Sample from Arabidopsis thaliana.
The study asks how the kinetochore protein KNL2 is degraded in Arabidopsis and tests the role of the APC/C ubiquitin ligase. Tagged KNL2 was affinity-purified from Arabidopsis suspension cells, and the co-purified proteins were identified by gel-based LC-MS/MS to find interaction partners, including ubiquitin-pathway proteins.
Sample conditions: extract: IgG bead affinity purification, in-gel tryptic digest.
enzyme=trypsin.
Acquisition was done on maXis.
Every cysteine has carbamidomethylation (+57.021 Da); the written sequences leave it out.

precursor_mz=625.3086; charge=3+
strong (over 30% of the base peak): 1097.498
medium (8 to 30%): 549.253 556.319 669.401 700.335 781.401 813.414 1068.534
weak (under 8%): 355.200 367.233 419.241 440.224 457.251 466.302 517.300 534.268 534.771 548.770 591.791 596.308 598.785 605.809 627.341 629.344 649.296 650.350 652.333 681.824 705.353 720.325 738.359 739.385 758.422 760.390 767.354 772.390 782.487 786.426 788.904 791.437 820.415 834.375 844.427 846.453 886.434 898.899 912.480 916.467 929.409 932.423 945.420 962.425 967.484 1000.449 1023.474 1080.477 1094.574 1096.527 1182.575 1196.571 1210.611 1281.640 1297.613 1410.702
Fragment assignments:
419.24,y3 +IMR
534.27,y4 +D
649.30,y5 +D
720.33,y6 +A
834.38,y7 +N
962.43,y8 +Q
700.34,b6
813.41,b7 +I
912.48,b8 +V
First choice: DDMKPIIVQNADDIMR - 0.90
Error: -1.8 ppm
Bonds covered: 8 of 15
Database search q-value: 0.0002
Neutral mass: 1872.904 Da
Order not fixed by the main ion series: D1-I6, I14-R16